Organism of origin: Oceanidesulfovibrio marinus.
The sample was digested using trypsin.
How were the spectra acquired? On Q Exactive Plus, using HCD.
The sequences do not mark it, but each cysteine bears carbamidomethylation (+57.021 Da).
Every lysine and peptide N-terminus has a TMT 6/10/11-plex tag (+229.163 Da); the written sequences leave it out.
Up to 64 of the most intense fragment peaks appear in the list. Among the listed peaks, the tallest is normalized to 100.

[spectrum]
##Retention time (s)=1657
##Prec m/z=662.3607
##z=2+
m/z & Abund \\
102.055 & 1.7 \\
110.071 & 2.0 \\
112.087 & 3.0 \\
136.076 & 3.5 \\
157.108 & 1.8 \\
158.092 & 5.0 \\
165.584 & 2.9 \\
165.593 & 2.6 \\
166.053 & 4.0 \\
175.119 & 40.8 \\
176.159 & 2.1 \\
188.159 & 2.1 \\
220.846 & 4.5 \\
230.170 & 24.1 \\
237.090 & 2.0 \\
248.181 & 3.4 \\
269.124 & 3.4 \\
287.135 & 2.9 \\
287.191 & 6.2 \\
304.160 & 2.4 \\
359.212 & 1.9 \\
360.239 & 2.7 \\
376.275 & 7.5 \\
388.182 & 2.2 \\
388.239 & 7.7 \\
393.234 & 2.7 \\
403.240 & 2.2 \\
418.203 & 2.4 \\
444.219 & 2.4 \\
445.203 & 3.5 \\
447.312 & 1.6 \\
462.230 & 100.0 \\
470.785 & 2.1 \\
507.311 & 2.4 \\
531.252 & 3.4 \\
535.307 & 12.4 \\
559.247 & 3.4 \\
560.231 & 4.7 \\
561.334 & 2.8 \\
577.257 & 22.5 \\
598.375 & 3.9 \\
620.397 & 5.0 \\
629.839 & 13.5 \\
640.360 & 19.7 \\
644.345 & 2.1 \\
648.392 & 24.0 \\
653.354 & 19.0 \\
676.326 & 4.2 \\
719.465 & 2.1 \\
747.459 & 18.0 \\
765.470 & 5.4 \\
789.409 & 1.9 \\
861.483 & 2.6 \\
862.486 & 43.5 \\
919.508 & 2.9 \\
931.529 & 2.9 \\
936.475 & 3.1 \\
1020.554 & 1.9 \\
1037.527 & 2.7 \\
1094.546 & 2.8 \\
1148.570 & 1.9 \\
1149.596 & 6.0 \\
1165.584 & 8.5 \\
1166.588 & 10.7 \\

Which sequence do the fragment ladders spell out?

In neutral form, the 2+ precursor at m/z 662.3607 has a mass of 1322.707 Da.

y series | from C-terminus | start H2O + H+ (19.018):
y1 175.119: +156.101 = R
y2 304.160: +129.041 = E
y4 462.230: +158.070 = tentatively A + S, or G + T, order unknown
y5 577.257: +115.027 = tentatively D
y6 676.326: +99.069 = V
y7 789.409: +113.083 = L/I
y8 936.475: +147.066 = F
y9 1037.527: +101.052 = T
Delta (MH+ - last y): 286.19 = G with the terminal +229.16

b ions: N-terminus first, starting mass one proton (1.007):
b1 287.191: +286.184 = G with the terminal +229.16
b2 388.239: +101.048 = T
b3 535.307: +147.068 = F
b4 648.392: +113.085 = L/I
b5 747.459: +99.067 = V
b6 862.486: +115.027 = tentatively D
b7 919.508: +57.022 = G
b8 1020.554: +101.046 = T
b9 1149.596: +129.042 = E
Last b ion to MH+ minus water: 156.11 = R

The steps fix GTFLV<gap 115.027>GTER, where a mass stands for residues that they leave open. Any L could be I.

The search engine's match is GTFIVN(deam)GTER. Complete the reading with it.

The gap of 115.027 is N(deam), calculated 115.027.
Peptide mass: 1322.703 Da (calculated).

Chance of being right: 99%
Labelled peaks:
| m/z | ion |
|---|---|
| 102.055 | immonium E |
| 112.087 | immonium R-NH3 |
| 157.108 | y1-H2O |
| 158.092 | y1-NH3 |
| 175.119 | y1 |
| 230.170 | tag ion |
| 287.135 | y2-NH3 |
| 287.191 | b1 |
| 304.160 | y2 |
| 388.182 | y3-NH3 |
| 388.239 | b2 |
| 444.219 | y4-H2O |
| 445.203 | y4-NH3 |
| 462.230 | y4 |
| 507.311 | a3 |
| 535.307 | b3 |
| 559.247 | y5-H2O |
| 560.231 | y5-NH3 |
| 577.257 | y5 |
| 620.397 | a4 |
| 648.392 | b4 |
| 653.354 | precursor-H2O(2+) |
| 676.326 | y6 |
| 719.465 | a5 |
| 747.459 | b5 |
| 789.409 | y7 |
| 862.486 | b6 |
| 919.508 | b7 |
| 936.475 | y8 |
| 1020.554 | b8 |
| 1037.527 | y9 |
| 1149.596 | b9 |